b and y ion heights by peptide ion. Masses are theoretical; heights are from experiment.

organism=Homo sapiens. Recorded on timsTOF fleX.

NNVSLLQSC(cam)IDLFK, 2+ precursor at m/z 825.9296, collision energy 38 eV
856.45 (52) b8
882.44 (37) y7
1010.50 (100) y8
1016.48 (20) b9
1123.58 (71) y9

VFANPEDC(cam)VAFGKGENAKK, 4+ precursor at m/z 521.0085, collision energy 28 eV
529.28 (93) b5
825.40 (55) y15^2+
933.38 (46) b8
978.54 (89) y9
1049.57 (100) y10
1103.48 (59) b10

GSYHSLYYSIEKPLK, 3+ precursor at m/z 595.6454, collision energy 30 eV
532.22 (37) b5
586.27 (100) b10^2+
808.36 (36) b7
971.43 (71) b8
977.57 (39) y8
1058.46 (46) b9

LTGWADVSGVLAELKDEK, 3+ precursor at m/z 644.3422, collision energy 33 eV
522.80 (40) y9^2+
644.30 (23) b6
743.37 (74) b7
830.40 (98) b8
832.44 (53) y7
858.94 (75) y16^2+
909.47 (100) y17^2+
945.53 (18) y8
1101.61 (91) y10
1188.65 (40) y11

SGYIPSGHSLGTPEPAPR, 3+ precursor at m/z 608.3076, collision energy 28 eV
692.33 (100) b14^2+
701.86 (53) y14^2+
824.43 (15) y8
868.44 (72) y17^2+
886.41 (41) b9
937.51 (100) y9
1024.54 (21) y10
1157.56 (100) b12

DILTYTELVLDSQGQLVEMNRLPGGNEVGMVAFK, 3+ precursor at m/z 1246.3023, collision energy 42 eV
836.40 (12) b7
880.46 (24) y8
924.96 (28) y17^2+
949.49 (13) b8
974.49 (100) y18^2+
1031.03 (15) y19^2+
1048.56 (47) b9
1123.57 (16) y21^2+
1161.64 (27) b10
1231.12 (23) y23^2+

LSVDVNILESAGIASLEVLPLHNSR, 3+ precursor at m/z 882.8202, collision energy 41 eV
836.47 (6) y7
896.98 (13) y17^2+
935.54 (25) y8
953.52 (100) y18^2+
983.54 (17) b9
1010.07 (28) y19^2+
1064.58 (13) y9
1067.09 (49) y20^2+
1070.57 (13) b10
1116.62 (21) y21^2+
1174.13 (15) y22^2+
1193.15 (21) b23^2+

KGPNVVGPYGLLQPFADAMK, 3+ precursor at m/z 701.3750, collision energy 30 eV
779.38 (21) y7
907.43 (74) y8
912.49 (47) b9
969.52 (100) b10
1020.52 (94) y9
1082.60 (72) b11

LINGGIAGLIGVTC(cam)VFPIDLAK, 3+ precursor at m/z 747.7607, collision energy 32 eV
582.31 (38) y10^2+
902.53 (100) y8
922.57 (78) b10
979.59 (51) b11
1008.05 (97) y20^2+
1062.57 (15) y9
1064.60 (85) y21^2+
1078.66 (66) b12
1163.61 (15) y10

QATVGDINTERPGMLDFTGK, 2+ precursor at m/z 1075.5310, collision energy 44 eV
799.39 (39) b8
965.48 (100) y9
1029.48 (97) b10
1121.58 (75) y10
1465.71 (16) y13

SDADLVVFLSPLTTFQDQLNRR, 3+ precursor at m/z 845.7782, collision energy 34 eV
788.42 (38) y13^2+
844.96 (73) y14^2+
847.42 (9) b8
918.49 (100) y15^2+
960.50 (31) b9
968.03 (86) y16^2+
1017.56 (71) y17^2+
1074.10 (63) y18^2+

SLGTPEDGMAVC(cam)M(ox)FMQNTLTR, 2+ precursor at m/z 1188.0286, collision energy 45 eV
757.34 (100) b8
888.38 (31) b9
959.41 (66) b10
1010.51 (66) y8
1058.48 (71) b11